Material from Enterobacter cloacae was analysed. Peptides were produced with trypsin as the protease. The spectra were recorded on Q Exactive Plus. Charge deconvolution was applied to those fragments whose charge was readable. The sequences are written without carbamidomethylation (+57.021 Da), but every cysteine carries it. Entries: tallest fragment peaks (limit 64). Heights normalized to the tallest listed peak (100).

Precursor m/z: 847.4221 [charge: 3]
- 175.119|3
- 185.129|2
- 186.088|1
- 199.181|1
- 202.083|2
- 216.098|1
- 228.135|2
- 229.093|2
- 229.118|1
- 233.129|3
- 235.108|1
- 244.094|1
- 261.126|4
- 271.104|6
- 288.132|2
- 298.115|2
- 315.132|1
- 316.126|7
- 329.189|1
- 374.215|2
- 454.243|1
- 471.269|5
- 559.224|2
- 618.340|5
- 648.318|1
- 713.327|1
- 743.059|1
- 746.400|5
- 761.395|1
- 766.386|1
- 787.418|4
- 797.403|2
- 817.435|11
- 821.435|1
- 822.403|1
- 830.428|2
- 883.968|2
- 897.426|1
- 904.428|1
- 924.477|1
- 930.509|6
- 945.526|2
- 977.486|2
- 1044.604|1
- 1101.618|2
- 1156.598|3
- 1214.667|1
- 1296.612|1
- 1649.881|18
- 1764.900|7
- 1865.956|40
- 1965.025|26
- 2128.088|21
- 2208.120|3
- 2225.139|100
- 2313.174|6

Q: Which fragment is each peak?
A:
175.119: y1 +R
374.215: y3 +QA
471.269: y4 +P
618.340: y5 +F
746.400: y6 +Q
817.435: y7 +A
930.509: y8 +L
1649.881: y14
1764.900: y15 +D
1865.956: y16 +T
1965.025: y17 +V
2128.088: y18 +Y
2225.139: y19 +P
1156.598: y20(2+) +S
229.093: b3 +GGN
316.126: b4 +S
454.243: y4-NH3
924.477: y16-H2O(2+)
2208.120: y19-NH3
298.115: b4-H2O
288.132: a4
185.129: int. LA
202.083: int. NS
233.129: int. PY-CO
235.108: int. AY
261.126: int. PY

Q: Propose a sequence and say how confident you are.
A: GGNSPYVTDAYRDTLLAQFPQAR 99%

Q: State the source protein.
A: Predicted hydrolases or acyltransferases (Alpha/beta hydrolase superfamily) (ybfF, A0A156W6X5), residues 203 to 225; number of other genes with the same peptide: 2.